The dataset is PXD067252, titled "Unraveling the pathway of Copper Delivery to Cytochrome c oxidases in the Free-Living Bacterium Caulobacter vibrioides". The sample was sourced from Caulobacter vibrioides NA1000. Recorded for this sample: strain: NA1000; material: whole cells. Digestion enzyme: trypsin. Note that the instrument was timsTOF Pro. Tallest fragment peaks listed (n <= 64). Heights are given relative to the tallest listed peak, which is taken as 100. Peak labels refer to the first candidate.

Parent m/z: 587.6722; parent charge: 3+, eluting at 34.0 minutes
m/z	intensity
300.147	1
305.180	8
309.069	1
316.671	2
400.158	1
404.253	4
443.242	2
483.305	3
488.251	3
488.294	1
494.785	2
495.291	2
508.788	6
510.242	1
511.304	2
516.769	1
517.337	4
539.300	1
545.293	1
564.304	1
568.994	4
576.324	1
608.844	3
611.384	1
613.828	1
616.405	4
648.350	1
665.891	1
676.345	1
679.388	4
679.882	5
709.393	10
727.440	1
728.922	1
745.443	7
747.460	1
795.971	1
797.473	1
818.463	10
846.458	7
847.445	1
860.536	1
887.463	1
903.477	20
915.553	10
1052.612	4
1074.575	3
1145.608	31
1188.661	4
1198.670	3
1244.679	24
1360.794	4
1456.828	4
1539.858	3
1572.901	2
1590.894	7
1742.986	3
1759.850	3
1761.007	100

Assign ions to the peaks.
- y(3)+, 305.180
- y(4)+, 404.253
- y(5)+, 517.337
- y(6)+, 616.405
- y(7)+, 745.443
- y(9)+, 915.553
- y(10)+, 1052.612
- y(15)+, 1590.894
- b(5)+, 483.305
- b(7)+, 709.393
- b(8)+, 846.458
- b(9)+, 903.477
- b(10)++, 508.788
- b(11)+, 1145.608
- b(12)+, 1244.679
- b(13)++, 679.388
- b(14)+, 1456.828
- b(14)++, 728.922
- y(7)-H2O+, 727.440
- y(15)-H2O+, 1572.901
- b(9)-H2O++, 443.242
- b(11)-H2O++, 564.304
- b(12)-H2O++, 613.828
- b(15)-H2O+, 1539.858
- a(8)+, 818.463
- parent+, 1761.007

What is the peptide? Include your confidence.
1. GLGVRPEHGLEVIVTGK (prob. 0.99)

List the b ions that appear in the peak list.
b5, b7, b8, b9, b10, b11, b12, b13 and b14.